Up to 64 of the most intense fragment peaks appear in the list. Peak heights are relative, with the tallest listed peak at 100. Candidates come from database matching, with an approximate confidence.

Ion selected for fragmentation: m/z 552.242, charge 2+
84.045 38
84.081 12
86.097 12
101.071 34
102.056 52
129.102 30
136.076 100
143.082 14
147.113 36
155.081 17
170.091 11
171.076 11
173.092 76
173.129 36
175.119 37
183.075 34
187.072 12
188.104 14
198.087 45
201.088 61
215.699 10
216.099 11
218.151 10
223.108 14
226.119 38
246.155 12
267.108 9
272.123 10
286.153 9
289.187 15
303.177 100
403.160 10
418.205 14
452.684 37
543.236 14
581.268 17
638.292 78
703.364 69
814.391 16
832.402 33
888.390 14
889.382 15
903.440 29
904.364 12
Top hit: QSSYGYDQR
ID confidence: 99%
Intensity explained: 41% | Cleavages seen: 6 of 8 | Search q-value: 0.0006 | Order not fixed by the main ion series: Q1-S2, S3-Y4
Annotated peaks: 84.045 imm(Q-NH3), 101.071 a1, 136.076 imm(Y), 175.119 y1, 188.104 a2, 198.087 b2-H2O, 216.099 b2, 286.153 y2-NH3, 303.177 y2, 418.205 y3, 543.236 precursor-H2O++, 581.268 y4, 638.292 y5, 888.390 y7

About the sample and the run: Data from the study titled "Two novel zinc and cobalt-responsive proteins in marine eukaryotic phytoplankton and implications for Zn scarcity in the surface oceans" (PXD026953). Sample details: organism: Thalassiosira pseudonana; strain: CCMP1335; material: whole cells; treatment: zinc added (no cobalt); time: log phase; medium: EDTA-buffered trace metal seawater medium. Digestion enzyme: trypsin. MS/MS acquired on Q Exactive.